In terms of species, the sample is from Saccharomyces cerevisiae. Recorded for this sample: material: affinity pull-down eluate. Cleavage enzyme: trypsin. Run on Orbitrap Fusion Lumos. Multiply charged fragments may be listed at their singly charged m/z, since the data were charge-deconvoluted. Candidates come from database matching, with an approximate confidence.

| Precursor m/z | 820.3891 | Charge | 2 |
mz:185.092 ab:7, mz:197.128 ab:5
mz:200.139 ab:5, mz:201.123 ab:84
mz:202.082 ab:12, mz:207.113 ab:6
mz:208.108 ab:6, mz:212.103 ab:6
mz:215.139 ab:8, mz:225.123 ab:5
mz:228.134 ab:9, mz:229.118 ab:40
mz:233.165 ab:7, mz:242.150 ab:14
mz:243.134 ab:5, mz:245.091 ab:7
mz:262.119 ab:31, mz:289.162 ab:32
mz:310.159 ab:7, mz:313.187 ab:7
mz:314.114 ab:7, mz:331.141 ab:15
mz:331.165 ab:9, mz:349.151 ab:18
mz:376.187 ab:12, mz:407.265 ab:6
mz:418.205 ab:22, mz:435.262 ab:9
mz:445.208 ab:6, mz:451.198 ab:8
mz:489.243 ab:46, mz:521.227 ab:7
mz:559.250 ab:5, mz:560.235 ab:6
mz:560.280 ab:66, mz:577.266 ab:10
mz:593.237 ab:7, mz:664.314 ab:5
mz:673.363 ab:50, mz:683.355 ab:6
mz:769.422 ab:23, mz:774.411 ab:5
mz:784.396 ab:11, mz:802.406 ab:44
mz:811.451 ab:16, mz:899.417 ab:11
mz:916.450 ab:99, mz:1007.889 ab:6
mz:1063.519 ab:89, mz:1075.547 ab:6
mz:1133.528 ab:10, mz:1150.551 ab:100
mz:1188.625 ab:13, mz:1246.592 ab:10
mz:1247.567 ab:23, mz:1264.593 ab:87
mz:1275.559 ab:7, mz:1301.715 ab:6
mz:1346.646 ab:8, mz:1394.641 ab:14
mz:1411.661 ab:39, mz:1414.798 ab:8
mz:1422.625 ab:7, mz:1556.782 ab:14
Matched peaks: y2 +NR (289.162); y3 +E (418.205); y4 +A (489.243); y5 +A (560.280); y6 +L (673.363); y7 +E (802.406); y8 +N (916.450); y9 +F (1063.519); y10 +S (1150.551); y11 +N (1264.593); y12 +F (1411.661); b2 +DI (229.118); b3 +F (376.187); b5 +NS (577.266); y7-18 (784.396); y8-17 (899.417); y11-18 (1246.592); y11-17 (1247.567); y12-17 (1394.641); b5-18 (559.250); b5-17 (560.235); b10-18 (1133.528); a2 (201.123); int(NS) (202.082); int(EL-28) (215.139); int(EL-18) (225.123); int(EL) (243.134); int(FN) (262.119); int(FNS-18) (331.141); int(FNS) (349.151)
Best candidate: DIFNSFNELAAENR
Match probability: 99%
Modified residues: none | Molecular formula: C71H106N20O25 | Theoretical neutral mass: 1638.7638 Da | Explained intensity: 79% | From protein: Partitioning protein REP2 (REP2, P03872) | Protein's organism: Saccharomyces cerevisiae | Observed mass: 1638.764 Da | Order not fixed by the main ion series: D1-I2, N13-R14